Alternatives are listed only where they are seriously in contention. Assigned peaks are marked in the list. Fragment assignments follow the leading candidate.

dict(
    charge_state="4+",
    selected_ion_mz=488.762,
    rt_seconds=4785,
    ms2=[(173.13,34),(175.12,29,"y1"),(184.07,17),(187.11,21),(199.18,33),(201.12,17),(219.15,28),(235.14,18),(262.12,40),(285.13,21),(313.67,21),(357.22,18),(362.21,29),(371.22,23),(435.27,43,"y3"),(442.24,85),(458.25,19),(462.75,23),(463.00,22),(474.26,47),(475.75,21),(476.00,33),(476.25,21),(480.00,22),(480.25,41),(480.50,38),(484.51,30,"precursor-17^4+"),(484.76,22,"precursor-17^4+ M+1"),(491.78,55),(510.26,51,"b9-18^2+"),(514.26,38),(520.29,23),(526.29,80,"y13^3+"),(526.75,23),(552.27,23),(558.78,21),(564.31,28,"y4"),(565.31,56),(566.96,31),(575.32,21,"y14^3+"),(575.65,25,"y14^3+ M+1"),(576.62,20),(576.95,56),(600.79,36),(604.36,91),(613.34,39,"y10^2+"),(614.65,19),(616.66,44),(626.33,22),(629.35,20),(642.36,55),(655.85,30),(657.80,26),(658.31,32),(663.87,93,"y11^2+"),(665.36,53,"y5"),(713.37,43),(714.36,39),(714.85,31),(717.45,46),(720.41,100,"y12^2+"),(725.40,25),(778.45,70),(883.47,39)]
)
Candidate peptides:
- NNFHITGRPLHTEFIR: 0.95
PTMs: none
Formula: C88H134N28O23
Calculated monoisotopic mass: 1951.0177 Da
Share of listed intensity explained: 26%
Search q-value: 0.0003
Protein match: aspartate ammonia-lyase (CLOSTASPAR_00329, C0CTN1)
Location: 18-33
Species: [Clostridium] asparagiforme
Measured neutral mass: 1951.019 Da
Stretches of unproven order: G7-H11, F14-I15

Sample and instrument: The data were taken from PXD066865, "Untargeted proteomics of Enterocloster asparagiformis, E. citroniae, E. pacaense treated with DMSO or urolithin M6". The sample: material: cell lysate; treatment: vehicle (DMSO); time: 4 h. Proteolysis was carried out with trypsin. Note that the instrument was Orbitrap Fusion.